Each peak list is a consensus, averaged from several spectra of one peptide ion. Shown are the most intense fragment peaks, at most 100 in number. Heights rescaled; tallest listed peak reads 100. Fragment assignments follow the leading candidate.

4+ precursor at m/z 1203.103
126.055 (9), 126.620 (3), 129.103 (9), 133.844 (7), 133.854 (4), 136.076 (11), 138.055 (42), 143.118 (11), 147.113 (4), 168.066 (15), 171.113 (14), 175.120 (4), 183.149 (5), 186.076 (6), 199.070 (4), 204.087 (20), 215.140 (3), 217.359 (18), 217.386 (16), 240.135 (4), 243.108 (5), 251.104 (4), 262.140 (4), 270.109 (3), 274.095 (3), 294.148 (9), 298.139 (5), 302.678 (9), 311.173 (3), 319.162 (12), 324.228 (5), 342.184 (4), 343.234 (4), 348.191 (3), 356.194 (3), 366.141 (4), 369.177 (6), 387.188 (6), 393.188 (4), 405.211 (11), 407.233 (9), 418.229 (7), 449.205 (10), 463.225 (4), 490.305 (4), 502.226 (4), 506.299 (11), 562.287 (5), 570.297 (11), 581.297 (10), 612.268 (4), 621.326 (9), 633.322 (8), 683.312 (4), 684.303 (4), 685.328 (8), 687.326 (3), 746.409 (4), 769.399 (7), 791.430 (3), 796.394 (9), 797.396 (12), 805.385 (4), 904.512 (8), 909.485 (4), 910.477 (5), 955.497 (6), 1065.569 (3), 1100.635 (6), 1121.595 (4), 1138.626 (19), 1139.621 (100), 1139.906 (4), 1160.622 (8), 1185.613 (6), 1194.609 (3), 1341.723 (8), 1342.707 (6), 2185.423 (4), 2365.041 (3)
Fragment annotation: y1+ +K at 147.11, y2+ +D at 262.14, y3+ +G at 319.16, y4+ +V at 418.23, y5+ +Y at 581.30, y8+ +PLI at 904.51, y10+ +PV at 1100.64, b2+ +AV at 171.11, b4+ +ES at 387.19, y1-H2O+ at 129.10, b4-H2O+ at 369.18, a2+ at 143.12, imm. Y at 136.08
Candidate sequences:
#1 AVESVGGQLLITADHGNAEQM[+15.9949]RDPATGQAHTAHTN[+0.9840]LPVPLIYVGDK [doubtful, 35%]
#2 AVESVGGQLLITADHGN[+0.9840]AEQM[+15.9949]RDPATGQAHTAHTNLPVPLIYVGDK [doubtful, 25%]
#3 something unlisted [tentative, 40%]
Same sequence; the site is what is uncertain.

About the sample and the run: Sample source (organism): Escherichia coli. Frag. method: HCD.